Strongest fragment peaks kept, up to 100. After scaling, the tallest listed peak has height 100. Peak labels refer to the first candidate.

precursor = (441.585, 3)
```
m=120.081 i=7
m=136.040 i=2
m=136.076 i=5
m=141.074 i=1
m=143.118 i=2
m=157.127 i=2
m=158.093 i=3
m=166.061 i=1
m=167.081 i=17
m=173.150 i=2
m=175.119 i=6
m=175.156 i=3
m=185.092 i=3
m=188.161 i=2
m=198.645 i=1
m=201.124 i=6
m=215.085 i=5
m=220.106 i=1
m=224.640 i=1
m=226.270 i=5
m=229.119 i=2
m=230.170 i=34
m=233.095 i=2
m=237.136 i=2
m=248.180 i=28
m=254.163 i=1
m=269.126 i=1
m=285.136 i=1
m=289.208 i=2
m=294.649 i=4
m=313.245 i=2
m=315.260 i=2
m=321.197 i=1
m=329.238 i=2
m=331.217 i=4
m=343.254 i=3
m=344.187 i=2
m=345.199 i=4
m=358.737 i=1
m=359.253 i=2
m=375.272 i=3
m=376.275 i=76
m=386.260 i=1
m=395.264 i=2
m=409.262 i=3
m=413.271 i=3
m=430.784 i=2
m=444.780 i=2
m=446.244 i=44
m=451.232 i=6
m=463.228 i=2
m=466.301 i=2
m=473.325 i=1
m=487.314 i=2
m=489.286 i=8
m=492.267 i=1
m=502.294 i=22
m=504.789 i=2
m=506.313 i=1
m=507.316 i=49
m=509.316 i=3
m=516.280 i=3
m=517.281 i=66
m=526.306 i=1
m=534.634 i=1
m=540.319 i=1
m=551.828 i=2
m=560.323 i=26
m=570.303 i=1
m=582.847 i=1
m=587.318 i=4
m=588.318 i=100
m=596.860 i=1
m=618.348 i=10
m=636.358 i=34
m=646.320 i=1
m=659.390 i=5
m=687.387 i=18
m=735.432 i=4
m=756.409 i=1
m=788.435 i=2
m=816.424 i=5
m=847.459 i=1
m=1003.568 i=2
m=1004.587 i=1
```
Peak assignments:
mz,ion
201.124,int(VE-CO)
229.119,int(VE)
230.170,cleaved tag
254.163,y2^2
331.217,b1
359.253,y1-NH3
376.275,y1
446.244,b2
489.286,a3
507.316,y2
517.281,b3
560.323,a4
570.303,b4-H2O
588.318,b4
618.348,y3-H2O
636.358,y3
659.390,a5
687.387,b5
735.432,y4
788.435,a6
816.424,b6
Candidate peptides: {"[+229.1629]-TDAAVEMK[+229.1629]": "near certain, 99%"}
Modified residues: a TMT 6/10/11-plex tag on the N-terminus and a TMT 6/10/11-plex tag on K8; Chemical formula: C51[13C]8H101N11[15N]2O18S; Share of listed intensity explained: 71%; Bond coverage: 7 of 7; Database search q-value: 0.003; Protein match: Drebrin (DBN1, Q16643); Protein positions: 166-173; Observed mass: 1321.733 Da; Stretches of unproven order: none

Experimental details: The sample was taken from Homo sapiens. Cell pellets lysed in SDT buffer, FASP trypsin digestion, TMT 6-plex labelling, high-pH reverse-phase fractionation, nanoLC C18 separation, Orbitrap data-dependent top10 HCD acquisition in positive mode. The sample: strain: SaOS-2; material: osteosarcoma cells; tmt mix: MST4 overexpression and empty vector control, three replicates each. Cleaved with trypsin. Instrument: Orbitrap Fusion, HCD.